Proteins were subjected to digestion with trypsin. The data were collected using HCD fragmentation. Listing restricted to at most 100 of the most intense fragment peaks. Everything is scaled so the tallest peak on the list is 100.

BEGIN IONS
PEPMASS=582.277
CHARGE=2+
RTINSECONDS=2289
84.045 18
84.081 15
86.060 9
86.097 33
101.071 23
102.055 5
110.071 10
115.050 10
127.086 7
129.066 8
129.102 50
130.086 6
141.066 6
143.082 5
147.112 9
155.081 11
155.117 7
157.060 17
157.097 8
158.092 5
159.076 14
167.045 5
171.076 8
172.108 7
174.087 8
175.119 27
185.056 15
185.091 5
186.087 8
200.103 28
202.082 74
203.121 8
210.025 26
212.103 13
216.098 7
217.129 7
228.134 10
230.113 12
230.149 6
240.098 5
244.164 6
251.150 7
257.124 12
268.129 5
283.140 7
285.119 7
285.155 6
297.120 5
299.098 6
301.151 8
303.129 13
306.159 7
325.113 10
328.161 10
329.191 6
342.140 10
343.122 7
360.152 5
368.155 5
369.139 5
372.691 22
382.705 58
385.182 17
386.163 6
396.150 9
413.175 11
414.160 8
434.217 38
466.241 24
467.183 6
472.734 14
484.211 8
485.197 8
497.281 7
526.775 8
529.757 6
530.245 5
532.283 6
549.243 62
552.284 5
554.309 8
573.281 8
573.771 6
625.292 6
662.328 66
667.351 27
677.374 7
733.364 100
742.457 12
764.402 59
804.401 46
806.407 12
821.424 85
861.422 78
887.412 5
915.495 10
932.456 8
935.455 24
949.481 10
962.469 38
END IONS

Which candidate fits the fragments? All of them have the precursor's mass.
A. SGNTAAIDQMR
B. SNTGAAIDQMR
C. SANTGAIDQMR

Option B. The b and y ions that match come to 8 for A, 12 for B and 7 for C.

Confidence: 99%
Peak identities:
84.045 immonium Q-NH3
86.097 immonium L/I
101.071 immonium Q
129.066 int. GA
141.066 int. TG-H2O
143.082 int. AA
158.092 y1-NH3
159.076 int. TG
174.087 a2
175.119 y1
185.056 b2-NH3
200.103 int. GAA
202.082 b2
212.103 int. TGA-H2O
216.098 int. NT
230.113 int. TGA
285.119 b3-H2O
301.151 int. TGAA
303.129 b3
306.159 y2
342.140 b4-H2O
343.122 b4-NH3
360.152 b4
413.175 b5-H2O
414.160 b5-NH3
434.217 y3
472.734 y9-H2O^2+
484.211 b6-H2O
485.197 b6-NH3
529.757 y10-H2O^2+
530.245 y10-NH3^2+
549.243 y4
662.328 y5
733.364 y6
804.401 y7
861.422 y8
962.469 y9